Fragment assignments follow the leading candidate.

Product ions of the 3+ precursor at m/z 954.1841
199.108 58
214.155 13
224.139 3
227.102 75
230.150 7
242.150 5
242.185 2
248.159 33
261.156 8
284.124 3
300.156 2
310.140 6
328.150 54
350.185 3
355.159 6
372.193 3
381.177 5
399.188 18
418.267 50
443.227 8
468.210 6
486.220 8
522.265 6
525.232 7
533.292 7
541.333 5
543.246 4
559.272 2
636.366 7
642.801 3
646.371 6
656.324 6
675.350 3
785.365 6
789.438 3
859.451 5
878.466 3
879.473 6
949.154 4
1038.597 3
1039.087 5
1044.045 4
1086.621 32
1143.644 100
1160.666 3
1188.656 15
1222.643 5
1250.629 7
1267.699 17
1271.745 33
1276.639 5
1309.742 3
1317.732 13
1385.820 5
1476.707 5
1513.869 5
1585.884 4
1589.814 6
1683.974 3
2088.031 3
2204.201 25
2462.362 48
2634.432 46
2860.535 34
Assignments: 248.159 [y2], 418.267 [y4], 533.292 [y5], 646.371 [y6], 1086.621 [y10], 1143.644 [y11], 1271.745 [y12], 636.366 [y12^2], 1513.869 [y14], 1683.974 [y16], 1038.597 [y19^2], 2462.362 [y23], 2634.432 [y25], 1317.732 [y25^2], 227.102 [b2], 328.150 [b3], 399.188 [b4], 486.220 [b5], 543.246 [b6], 656.324 [b7], 785.365 [b8], 1276.639 [b12], 1476.707 [b14], 1589.814 [b15], 859.451 [b16^2], 230.150 [y2-18], 310.140 [b3-18], 381.177 [b4-18], 468.210 [b5-18], 525.232 [b6-18], 199.108 [a2], 300.156 [a3], 2860.535 [parent], 242.185 [int(IK)]
First choice: PETASGIEYTKVAEIKGPLMVIDGITK (99%)
Modified residues: none
Elemental formula: C128H214N30O41S
Precursor error: +0.0 ppm
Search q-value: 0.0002
From protein: A-type ATP synthase subunit B (atpB, A0A060HSU8)
Protein positions: 2-28
Precursor neutral mass: 2859.530 Da

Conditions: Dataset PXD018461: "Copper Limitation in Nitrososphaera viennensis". The sample comes from Nitrososphaera viennensis EN76. Experimental condition: strain: EN76; material: cells; treatment: copper limitation (TETA chelator); time: 13 days; extract: TRIzol protein extract. Protein cleavage by trypsin. Run on Q Exactive Plus. Note that fragments of known charge are reported as if singly charged.